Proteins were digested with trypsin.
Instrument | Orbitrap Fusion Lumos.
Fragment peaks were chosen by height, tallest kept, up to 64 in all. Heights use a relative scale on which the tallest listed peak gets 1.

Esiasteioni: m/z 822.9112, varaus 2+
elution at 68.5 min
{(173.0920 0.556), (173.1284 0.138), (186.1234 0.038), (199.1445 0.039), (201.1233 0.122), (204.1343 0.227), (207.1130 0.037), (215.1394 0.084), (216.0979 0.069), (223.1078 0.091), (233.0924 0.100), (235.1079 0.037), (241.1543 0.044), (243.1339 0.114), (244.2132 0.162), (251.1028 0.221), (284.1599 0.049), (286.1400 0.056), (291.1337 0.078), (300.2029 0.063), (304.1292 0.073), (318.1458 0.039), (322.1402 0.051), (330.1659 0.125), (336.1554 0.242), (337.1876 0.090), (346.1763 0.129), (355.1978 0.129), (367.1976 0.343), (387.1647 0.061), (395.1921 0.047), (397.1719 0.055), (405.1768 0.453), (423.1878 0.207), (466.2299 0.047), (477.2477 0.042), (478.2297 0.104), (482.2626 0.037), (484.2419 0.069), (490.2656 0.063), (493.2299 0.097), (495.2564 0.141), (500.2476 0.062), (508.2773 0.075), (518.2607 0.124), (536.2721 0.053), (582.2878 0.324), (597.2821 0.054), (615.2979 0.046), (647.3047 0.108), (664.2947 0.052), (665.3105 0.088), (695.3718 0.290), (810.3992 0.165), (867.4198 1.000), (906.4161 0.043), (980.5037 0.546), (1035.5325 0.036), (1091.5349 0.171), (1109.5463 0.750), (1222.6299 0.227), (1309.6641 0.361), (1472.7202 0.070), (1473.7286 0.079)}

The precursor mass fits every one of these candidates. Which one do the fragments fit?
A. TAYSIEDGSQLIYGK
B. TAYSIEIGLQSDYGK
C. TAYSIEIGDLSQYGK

Select C (TAYSIEIGDLSQYGK). Ion matches (b and y): 12 for A, 14 for B and 17 for C.

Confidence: 0.99
Identified fragments:
173.0920 → b2
173.1284 → int. SI-28
186.1234 → y2-18
201.1233 → int. SI
204.1343 → y2
207.1130 → int. AY-28
215.1394 → int. IE-28
216.0979 → int. SQ
223.1078 → int. YS-28
233.0924 → int. YS-18
235.1079 → int. AY
243.1339 → int. IE
251.1028 → int. YS
286.1400 → int. IGD
304.1292 → int. AYS-18
318.1458 → b3-18
322.1402 → int. AYS
330.1659 → int. SIE
336.1554 → b3
367.1976 → y3
395.1921 → a4
405.1768 → b4-18
423.1878 → b4
477.2477 → y4-18
478.2297 → y4-17
493.2299 → int. YSIE
495.2564 → y4
508.2773 → a5
518.2607 → b5-18
536.2721 → b5
582.2878 → y5
647.3047 → b6-18
665.3105 → b6
695.3718 → y6
810.3992 → y7
867.4198 → y8
980.5037 → y9
1091.5349 → y10-18
1109.5463 → y10
1222.6299 → y11
1309.6641 → y12
1472.7202 → y13
1473.7286 → y13 iso1